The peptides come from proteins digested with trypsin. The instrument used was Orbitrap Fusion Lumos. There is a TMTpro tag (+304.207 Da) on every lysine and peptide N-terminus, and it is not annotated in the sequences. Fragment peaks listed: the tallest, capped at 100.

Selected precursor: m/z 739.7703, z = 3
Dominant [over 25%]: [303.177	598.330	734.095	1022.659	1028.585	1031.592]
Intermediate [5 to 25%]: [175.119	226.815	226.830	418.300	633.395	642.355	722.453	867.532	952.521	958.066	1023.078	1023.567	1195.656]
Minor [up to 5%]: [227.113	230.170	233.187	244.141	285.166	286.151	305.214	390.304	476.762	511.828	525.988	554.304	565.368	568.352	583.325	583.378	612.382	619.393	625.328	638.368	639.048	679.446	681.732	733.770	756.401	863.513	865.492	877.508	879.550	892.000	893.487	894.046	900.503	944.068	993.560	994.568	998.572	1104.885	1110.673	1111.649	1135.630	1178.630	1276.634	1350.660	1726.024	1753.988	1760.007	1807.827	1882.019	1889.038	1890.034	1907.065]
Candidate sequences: {"LKGDSRPVNPLEQR": "99%"}
Intensity explained: 51%
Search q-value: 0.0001
Neutral mass: 2216.289 Da
Marked peaks:
y1: 175.119
y2: 303.177
y5: 642.355
y6: 756.401
y8: 952.521
y8^2+: 476.762
y10: 1195.656
y10^2+: 598.330
y13^2+: 900.503
b1: 418.300
b4^2+: 511.828
b6^2+: 633.395
b12^2+: 958.066
y2-H2O: 285.166
y2-NH3: 286.151
y5-NH3: 625.328
y10-NH3: 1178.630
y13-NH3^2+: 892.000
b8-H2O^2+: 722.453
a1: 390.304
p-H2O^3+: 733.770
p-NH3^3+: 734.095
int. SR: 244.141
tag ion: 305.214